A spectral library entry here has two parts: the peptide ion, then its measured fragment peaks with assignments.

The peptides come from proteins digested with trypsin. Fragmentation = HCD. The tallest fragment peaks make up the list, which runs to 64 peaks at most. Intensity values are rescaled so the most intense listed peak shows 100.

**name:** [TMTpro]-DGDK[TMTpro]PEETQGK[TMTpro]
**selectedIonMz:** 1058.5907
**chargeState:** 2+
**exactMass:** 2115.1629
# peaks
117.617;11
117.622;11
175.156;5
179.170;5
230.170;75
232.177;13
233.180;26
305.215;49 "tag ion"
388.288;36
420.242;64 "b1"
451.320;29 "y1"
477.263;6 "b2"
508.342;62 "y2"
530.363;7 "int(K[TMTpro]P)"
592.290;97 "b3"
605.358;10 "int(GDK[TMTpro])"
609.316;6
619.374;8 "y3-NH3"
636.401;23 "y3"
737.448;40 "y4"
762.948;64 "y8²⁺"
788.450;5 "int(K[TMTpro]PEE)"
848.478;6 "y5-H2O"
848.972;49 "y10²⁺"
866.491;24 "y5"
867.479;5
906.485;12
944.009;5
995.527;6 "y6"
996.599;20 "a4"
1023.589;5
1024.593;71 "b4"
1049.584;30 "prec-H2O²⁺"
1074.575;8 "y7-H2O"
1092.586;100 "y7"
1250.689;18 "b6"
1351.742;7 "a7"
1363.753;5
1364.753;12
1367.765;10
1368.767;16
1379.732;21 "b7"
1462.768;5 "b8-H2O"
1480.778;8 "b8"
1524.891;35 "y8"
1536.801;9
1539.814;8
1540.816;12
1541.820;12
1608.838;13 "b9"
1665.860;8 "b10"
1696.939;23 "y10"
1795.901;6
1803.930;5
1805.935;6
1811.965;9
1887.010;15
1938.023;9
1941.034;7
1942.036;13
1955.037;24
1956.037;59
1959.049;49
1960.052;67
Conf.: confident, 99%